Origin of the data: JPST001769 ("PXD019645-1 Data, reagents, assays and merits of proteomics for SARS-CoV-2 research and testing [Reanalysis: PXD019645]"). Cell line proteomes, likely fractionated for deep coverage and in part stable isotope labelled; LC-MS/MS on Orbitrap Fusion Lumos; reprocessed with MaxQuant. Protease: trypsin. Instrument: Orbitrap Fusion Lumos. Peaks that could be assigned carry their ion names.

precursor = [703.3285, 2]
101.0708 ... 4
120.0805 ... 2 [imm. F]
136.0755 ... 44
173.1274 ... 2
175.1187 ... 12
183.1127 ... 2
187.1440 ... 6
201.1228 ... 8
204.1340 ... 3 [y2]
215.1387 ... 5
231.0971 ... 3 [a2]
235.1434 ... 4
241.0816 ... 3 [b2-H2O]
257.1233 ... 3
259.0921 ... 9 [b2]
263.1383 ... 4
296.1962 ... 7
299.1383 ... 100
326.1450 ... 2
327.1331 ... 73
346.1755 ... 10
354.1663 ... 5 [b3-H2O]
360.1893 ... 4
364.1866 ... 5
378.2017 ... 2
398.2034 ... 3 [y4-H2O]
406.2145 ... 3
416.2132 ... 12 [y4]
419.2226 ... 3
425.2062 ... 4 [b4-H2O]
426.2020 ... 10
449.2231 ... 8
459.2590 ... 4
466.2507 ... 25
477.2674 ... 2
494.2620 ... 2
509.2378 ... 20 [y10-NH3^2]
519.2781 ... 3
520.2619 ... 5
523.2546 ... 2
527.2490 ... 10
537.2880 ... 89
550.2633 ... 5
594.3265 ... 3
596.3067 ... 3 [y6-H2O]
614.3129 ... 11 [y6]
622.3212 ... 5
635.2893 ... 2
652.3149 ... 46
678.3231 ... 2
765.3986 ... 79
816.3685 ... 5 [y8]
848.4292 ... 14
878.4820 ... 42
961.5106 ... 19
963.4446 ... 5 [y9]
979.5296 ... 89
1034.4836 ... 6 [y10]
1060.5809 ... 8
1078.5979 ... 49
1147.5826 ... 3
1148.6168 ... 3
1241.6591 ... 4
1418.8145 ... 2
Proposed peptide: EEIAFSDPTPDGK
Match probability: 90%
Formula: C61H92N14O24 | Theoretical neutral mass: 1404.6409 Da | Matched intensity: 10% | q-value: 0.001
Likely also present: AGQSVIGLQMGTNK, 2+, precursor 702.37. Ions: b3 = 257.1233 | y4 = 419.2226 | y5 = 550.2633 | y6 = 678.3231 | y8 = 848.4292 | y9 = 961.5106 | y10 = 1060.5809